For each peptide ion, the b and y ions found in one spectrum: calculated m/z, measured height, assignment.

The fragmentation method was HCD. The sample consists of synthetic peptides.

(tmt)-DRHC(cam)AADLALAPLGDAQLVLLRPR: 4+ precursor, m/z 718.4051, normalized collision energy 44
175.119 100 y1
251.153 10 b2^2
271.182 10 y4^2
272.172 110 y2
319.682 20 b3^2
345.197 70 b1
399.698 40 b4^2
428.273 20 y3
433.800 10 y7^2
435.216 40 b5^2
470.735 60 b6^2
501.298 40 b2
528.248 999 b7^2
533.348 80 y9^2
541.357 30 y4
584.790 330 b8^2
619.372 40 y11^2
620.309 420 b9^2
654.441 50 y5
675.914 30 y12^2
676.851 130 b10^2
712.369 70 b11^2
724.441 50 y13^2
753.509 50 y6
759.959 20 y14^2
866.593 30 y7
940.462 10 b6
994.652 20 y8
1055.489 110 b7
1065.689 20 y9
1168.573 30 b8
1237.738 20 y11
1239.610 50 b9
1352.694 20 b10
1423.731 10 b11

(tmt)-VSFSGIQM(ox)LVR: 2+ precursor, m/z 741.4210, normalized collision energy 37
175.119 999 y1
329.239 999 b1
387.271 111 y3
416.271 444 b2
563.339 222 b3
650.371 222 b4
707.393 555 b5
820.477 444 b6
948.535 333 b7

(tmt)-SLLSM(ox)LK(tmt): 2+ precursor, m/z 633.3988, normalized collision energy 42
317.202 899 b1
376.276 619 y1
430.286 999 b2
489.360 300 y2
543.370 619 b3
630.402 460 b4
636.395 20 y3
723.427 40 y4
777.438 30 b5
836.511 20 y5
890.522 10 b6

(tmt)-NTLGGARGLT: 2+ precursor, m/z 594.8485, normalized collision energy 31
120.066 80 y1
233.150 60 y2
344.213 400 b1
445.261 280 b2
450.267 999 b7^2
478.777 210 b8^2
517.309 30 y5
535.319 879 b9^2
558.345 320 b3
574.331 90 y6
615.366 160 b4
631.352 360 y7
672.388 160 b5
743.425 230 b6
744.436 340 y8
845.484 420 y9

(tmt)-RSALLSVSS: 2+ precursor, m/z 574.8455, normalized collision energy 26
106.050 20 y1
193.082 240 y2
292.150 30 y3
329.216 30 b4^2
379.182 20 y4
385.758 90 b5^2
386.271 40 b1
429.274 350 b6^2
473.303 10 b2
478.808 809 b7^2
522.324 999 b8^2
544.340 30 b3
657.424 50 b4
770.509 140 b5
857.541 220 b6
956.609 230 b7
1043.641 20 b8

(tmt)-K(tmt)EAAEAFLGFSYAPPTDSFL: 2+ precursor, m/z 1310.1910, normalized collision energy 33
587.428 30 b1
679.330 60 y6
716.471 30 b2
761.937 80 b10^2
776.383 999 y7
787.508 30 b3
805.453 120 b11^2
847.420 40 y8
858.545 20 b4
886.985 40 b12^2
922.503 80 b13^2
987.588 60 b5
1058.625 50 b6
1205.693 70 b7
1318.777 60 b8
1375.799 30 b9
1522.867 20 b10
1609.899 20 b11
1772.962 20 b12
1844.000 40 b13

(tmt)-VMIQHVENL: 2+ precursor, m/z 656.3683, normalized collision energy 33
132.102 20 y1
246.145 60 y2
329.239 50 b1
375.187 20 y3
419.744 999 b5^2
460.279 110 b2
469.278 330 b6^2
474.256 10 y4
533.799 400 b7^2
573.363 160 b3
590.821 190 b8^2
611.315 40 y5
701.422 709 b4
838.481 150 b5
937.549 40 b6